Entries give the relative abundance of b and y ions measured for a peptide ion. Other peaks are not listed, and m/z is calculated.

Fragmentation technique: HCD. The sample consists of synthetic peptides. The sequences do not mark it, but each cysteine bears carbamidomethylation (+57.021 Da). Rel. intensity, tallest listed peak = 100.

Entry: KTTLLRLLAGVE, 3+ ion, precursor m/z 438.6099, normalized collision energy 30
148.060 100 y(1)
230.150 3 b(2)
247.129 4 y(2)
357.237 4 b(6)(2+)
413.779 4 b(7)(2+)
470.321 7 b(8)(2+)
505.840 8 b(9)(2+)
534.350 41 b(10)(2+)
583.885 9 b(11)(2+)
713.467 2 b(6)
826.551 3 b(7)
1010.672 8 b(9)
1067.693 30 b(10)

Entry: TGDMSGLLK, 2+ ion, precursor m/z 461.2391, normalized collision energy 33
147.113 57 y(1)
159.076 54 b(2)
260.197 44 y(2)
274.103 55 b(3)
373.281 11 y(3)
430.302 24 y(4)
517.334 60 y(5)
648.375 65 y(6)
763.402 76 y(7)
820.423 100 y(8)

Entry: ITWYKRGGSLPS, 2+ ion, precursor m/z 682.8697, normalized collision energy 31
106.050 3 y(1)
203.103 100 y(2)
215.139 14 b(2)
316.187 3 y(3)
401.218 2 b(3)
482.764 2 y(9)(2+)
525.280 4 b(9)(2+)
575.804 18 y(10)(2+)
581.822 8 b(10)(2+)
626.328 23 y(11)(2+)
630.348 6 b(11)(2+)
673.363 7 y(7)
801.458 10 y(8)
848.478 2 b(6)
964.521 13 y(9)
1049.553 9 b(9)
1150.600 12 y(10)
1162.637 28 b(10)
1251.648 2 y(11)

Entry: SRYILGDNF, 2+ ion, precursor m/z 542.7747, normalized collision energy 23
166.086 54 y(1)
244.140 8 b(2)
280.129 22 y(2)
395.156 6 y(3)
403.214 6 b(7)(2+)
407.204 3 b(3)
452.178 17 y(4)
460.235 18 b(8)(2+)
520.288 73 b(4)
565.262 21 y(5)
633.372 100 b(5)
690.393 19 b(6)
805.420 51 b(7)
841.409 3 y(7)
919.463 73 b(8)

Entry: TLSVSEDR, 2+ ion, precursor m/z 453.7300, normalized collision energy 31
175.119 14 y(1)
215.139 21 b(2)
290.146 8 y(2)
302.171 3 b(3)
419.188 2 y(3)
506.221 23 y(4)
605.289 12 y(5)
692.321 100 y(6)
805.405 2 y(7)

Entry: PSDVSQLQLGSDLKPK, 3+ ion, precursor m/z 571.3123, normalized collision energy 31
147.113 8 y(1)
185.092 5 b(2)
243.176 2 y(4)(2+)
244.166 31 y(2)
300.119 20 b(3)
300.689 1 y(5)(2+)
344.205 5 y(6)(2+)
372.261 12 y(3)
372.716 9 y(7)(2+)
399.187 31 b(4)
429.258 10 y(8)(2+)
485.345 17 y(4)
486.219 15 b(5)
493.287 3 y(9)(2+)
549.830 3 y(10)(2+)
600.372 9 y(5)
614.278 76 b(6)
657.375 6 y(12)(2+)
687.404 18 y(6)
706.909 3 y(13)(2+)
727.362 30 b(7)
744.425 100 y(7)
764.422 6 y(14)(2+)
807.938 9 y(15)(2+)
855.421 22 b(8)
857.509 66 y(8)
985.568 13 y(9)
1098.652 4 y(10)

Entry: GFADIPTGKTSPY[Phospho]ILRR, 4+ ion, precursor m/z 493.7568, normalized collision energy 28
175.119 4 y(1)
205.097 18 b(2)
276.134 2 b(3)
449.239 3 y(6)(2+)
457.910 4 y(11)(3+)
490.261 100 y(12)(3+)
492.755 2 y(7)(2+)
527.955 19 y(13)(3+)
543.279 6 y(8)(2+)
566.298 5 y(14)(3+)
589.977 29 y(15)(3+)
607.326 2 y(9)(2+)
635.837 14 y(10)(2+)
686.361 20 y(11)(2+)
734.887 76 y(12)(2+)
791.429 2 y(13)(2+)
897.471 4 y(6)
984.503 3 y(7)
1085.550 3 y(8)